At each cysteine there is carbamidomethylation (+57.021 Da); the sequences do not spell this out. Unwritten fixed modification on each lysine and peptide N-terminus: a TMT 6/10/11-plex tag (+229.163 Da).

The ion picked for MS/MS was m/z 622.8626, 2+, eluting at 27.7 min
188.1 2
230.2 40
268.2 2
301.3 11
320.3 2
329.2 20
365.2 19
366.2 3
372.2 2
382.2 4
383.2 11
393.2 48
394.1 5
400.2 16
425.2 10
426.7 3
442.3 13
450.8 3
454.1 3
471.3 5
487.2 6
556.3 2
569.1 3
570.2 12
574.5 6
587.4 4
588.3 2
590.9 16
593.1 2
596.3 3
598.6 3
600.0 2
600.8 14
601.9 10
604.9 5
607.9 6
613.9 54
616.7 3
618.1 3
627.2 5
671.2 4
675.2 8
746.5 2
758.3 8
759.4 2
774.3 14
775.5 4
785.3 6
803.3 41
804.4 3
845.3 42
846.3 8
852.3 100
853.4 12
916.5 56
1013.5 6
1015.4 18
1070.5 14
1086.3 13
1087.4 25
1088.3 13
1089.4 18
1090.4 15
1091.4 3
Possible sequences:
1. VASSTQPLGR	99%
Modified residues: only the fixed ones
Calculated monoisotopic mass: 1243.7087 Da
Precursor error: +1.5 ppm
Bond coverage: 8 of 9
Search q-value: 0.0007
Order not fixed by the main ion series: P7-L8
Annotated peaks:
301.3	a1
329.2	b1
372.2	a2
382.2	b2-H2O
400.2	b2
425.2	y4-NH3
442.3	y4
487.2	b3
556.3	b4-H2O
570.2	y5
574.5	b4
613.9	prec-H2O 2+
671.2	y6
675.2	b5
758.3	y7
759.4	y7 isotope
785.3	b6-H2O
803.3	b6
804.4	b6 isotope
845.3	y8
846.3	y8 isotope
916.5	y9
1013.5	b8
1070.5	b9

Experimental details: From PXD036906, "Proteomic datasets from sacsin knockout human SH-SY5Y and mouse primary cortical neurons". The material is from Mus musculus. Proteins were digested with trypsin. Fragmentation type: CID. Fragment m/z values are accurate only to about 0.5.